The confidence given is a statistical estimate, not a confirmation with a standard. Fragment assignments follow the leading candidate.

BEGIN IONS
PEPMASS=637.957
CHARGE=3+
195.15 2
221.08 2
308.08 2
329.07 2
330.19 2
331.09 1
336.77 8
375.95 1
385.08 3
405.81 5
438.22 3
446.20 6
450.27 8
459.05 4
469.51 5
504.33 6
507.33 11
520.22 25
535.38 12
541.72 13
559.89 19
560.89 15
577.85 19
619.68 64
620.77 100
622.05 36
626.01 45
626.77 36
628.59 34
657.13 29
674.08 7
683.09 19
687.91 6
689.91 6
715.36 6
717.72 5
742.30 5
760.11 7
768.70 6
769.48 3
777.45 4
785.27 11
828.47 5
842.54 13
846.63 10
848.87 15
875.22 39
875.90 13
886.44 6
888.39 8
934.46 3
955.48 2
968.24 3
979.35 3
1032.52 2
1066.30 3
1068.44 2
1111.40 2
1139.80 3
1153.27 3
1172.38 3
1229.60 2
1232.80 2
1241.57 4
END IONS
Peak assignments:
* 520.22 = y6
* 657.13 = y7 +H
* 785.27 = y8 +Q
* 842.54 = y9 +G
* 979.35 = y10 +H
* 620.77 = y13++ +SSS
* 717.72 = y15++ +GH
* 846.63 = y18++ +SGL
* 875.22 = y19++ +G
* 221.08 = b2 +(+26)-HG
* 308.08 = b3 +S
* 535.38 = b6 +GLG
* 336.77 = b7++ +H
* 628.59 = b13++
* 446.20 = y5-NH3
* 828.47 = b9-H2O
* 687.91 = b14-H2O++
* 450.27 = a5
* 507.33 = a6 or b16-H2O+++
* 619.68 = b13-H2O++ or b13-NH3++
Ranking:
1. (+26)-HGSGLGHSSSHGQHGSGSGR (prob. 85%)
Modified residues: an acetaldehyde adduct on the N-terminus | Intensity explained: 53% | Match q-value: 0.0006 | Protein's organism: Homo sapiens | Neutral mass: 1910.849 Da

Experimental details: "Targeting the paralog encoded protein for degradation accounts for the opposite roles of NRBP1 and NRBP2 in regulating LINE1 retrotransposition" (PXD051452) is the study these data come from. This sample is of Homo sapiens origin. Recorded for this sample: strain: MCF-7; material: cells; extract: immunoprecipitate, in-gel trypsin digest. Peptides were generated by digestion with trypsin. The fragment scans are low resolution (about ±0.5 m/z).